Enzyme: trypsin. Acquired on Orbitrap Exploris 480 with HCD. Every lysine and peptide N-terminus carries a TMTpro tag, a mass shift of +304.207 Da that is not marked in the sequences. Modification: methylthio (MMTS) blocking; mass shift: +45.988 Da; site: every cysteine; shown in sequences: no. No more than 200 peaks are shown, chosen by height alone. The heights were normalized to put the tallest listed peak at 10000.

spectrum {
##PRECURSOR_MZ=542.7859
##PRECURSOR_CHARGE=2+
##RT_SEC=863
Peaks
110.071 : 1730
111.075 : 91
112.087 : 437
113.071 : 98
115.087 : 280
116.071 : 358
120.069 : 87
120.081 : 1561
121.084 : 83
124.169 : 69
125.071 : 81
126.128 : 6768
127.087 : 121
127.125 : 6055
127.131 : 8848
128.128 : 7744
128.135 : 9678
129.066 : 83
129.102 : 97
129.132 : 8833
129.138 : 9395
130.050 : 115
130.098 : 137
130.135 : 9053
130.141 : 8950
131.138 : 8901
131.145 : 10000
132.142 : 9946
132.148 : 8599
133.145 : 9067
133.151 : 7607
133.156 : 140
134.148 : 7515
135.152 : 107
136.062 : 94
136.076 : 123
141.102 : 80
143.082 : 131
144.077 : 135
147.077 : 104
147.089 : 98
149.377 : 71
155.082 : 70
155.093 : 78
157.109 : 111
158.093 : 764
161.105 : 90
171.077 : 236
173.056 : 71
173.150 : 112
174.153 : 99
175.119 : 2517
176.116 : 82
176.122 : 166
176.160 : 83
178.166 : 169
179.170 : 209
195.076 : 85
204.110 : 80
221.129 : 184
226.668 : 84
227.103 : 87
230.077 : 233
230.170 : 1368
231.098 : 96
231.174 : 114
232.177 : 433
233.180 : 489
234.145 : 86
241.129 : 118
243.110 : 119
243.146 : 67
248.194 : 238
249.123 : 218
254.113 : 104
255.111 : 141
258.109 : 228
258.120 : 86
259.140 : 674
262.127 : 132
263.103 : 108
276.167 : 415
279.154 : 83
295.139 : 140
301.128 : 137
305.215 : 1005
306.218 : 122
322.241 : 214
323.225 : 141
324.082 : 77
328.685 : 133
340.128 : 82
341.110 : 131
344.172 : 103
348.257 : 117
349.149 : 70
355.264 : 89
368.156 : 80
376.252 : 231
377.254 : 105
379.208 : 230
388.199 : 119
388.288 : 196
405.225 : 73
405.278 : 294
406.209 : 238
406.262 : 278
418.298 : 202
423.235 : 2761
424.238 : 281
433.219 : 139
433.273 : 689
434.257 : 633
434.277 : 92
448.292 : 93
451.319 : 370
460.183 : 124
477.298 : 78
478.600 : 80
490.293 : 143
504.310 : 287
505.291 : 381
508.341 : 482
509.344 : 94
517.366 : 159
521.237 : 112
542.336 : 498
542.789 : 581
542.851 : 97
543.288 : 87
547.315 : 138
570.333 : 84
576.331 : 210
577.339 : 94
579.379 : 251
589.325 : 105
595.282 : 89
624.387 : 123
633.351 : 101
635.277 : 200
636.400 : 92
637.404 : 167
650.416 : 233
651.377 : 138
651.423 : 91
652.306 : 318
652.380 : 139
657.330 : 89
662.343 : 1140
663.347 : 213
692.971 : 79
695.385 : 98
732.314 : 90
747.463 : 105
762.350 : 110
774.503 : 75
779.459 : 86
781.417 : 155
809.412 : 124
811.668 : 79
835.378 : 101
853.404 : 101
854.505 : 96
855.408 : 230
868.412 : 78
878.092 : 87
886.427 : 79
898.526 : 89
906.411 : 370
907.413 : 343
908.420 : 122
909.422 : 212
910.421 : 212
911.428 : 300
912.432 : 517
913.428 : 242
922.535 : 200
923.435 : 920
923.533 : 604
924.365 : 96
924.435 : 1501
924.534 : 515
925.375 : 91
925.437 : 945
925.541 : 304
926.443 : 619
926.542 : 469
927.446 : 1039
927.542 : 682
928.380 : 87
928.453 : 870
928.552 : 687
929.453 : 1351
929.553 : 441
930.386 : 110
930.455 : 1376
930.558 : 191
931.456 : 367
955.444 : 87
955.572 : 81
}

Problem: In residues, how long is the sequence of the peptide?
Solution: Its length is 7 residues.

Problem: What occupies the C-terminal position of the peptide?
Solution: Arginine, written R.

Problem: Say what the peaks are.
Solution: immonium R-NH3 at 112.087, immonium F at 120.081, immonium F iso1 at 121.084, reporter at 126.128, reporter at 127.125, reporter at 127.131, reporter at 128.128, reporter at 128.135, reporter at 129.132, reporter at 129.138, reporter at 130.135, reporter at 130.141, reporter at 131.138, reporter at 131.145, reporter at 132.142, reporter at 132.148, reporter at 133.145, reporter at 133.151, reporter at 133.156, reporter at 134.148, reporter at 135.152, y1-H2O at 157.109, y1-NH3 at 158.093, y1 at 175.119, y1 iso1 at 176.122, int(GGD) at 230.077, y2-NH3 at 259.140, y2 at 276.167, cleaved tag at 305.215, cleaved tag iso1 at 306.218, y3-H2O at 405.225, a1 at 405.278, y3-NH3 at 406.209, y3 at 423.235, y3 iso1 at 424.238, b1 at 433.273, b1 iso1 at 434.277, b2 at 490.293, y4-NH3 at 521.237, p++ at 542.789, p++ iso1 at 543.288, b3 at 547.315, y5 at 595.282, y6-NH3 at 635.277, y6 at 652.306, b4 at 662.343, b4 iso1 at 663.347, a5 at 781.417, b5 at 809.412

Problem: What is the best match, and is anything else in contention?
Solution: QGGDFTR
Confidence: 0.99

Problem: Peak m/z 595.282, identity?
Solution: m/z: 595.282 | Ion: y5 | Description: the last 5 residues (GDFTR), charge 1+

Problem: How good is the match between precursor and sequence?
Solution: The m/z should be 542.7890 in theory, so the error is -5.6 ppm.

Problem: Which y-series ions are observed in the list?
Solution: y1, y2, y3, y5 and y6.

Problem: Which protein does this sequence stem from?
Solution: Peptidyl-prolyl cis-trans isomerase A-like 4F (PPIAL4F, P0DN26), residues 63 to 69 (not unique: other genes encoding it, 6).